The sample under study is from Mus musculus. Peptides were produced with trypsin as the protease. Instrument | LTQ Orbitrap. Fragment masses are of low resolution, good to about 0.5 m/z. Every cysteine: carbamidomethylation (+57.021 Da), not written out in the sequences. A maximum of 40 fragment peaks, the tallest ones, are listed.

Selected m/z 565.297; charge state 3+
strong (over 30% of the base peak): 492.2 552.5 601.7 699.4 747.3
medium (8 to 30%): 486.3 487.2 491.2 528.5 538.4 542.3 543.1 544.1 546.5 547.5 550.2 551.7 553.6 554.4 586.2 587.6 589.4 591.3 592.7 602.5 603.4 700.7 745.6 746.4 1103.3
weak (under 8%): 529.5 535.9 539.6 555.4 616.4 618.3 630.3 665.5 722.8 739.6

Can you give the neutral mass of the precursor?
1692.869 Da, i.e. (m/z − 1.00728) × 3.

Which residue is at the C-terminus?
Lysine, written K.

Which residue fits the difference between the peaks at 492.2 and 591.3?
The gap amounts to 99.1; the matching residue is valine (V) at residue mass 99.1.

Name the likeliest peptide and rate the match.
SLVTHYCELVGANPK(+6), 99%

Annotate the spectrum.
492.2: y_5 | 591.3: y_6 +V | 747.3: y_13^2+ | 538.4: b_5 | 1103.3: b_9 | 552.5: b_9^2+ | 601.7: b_10^2+ +V | 630.3: b_11^2+ +G | 722.8: b_13^2+ +AN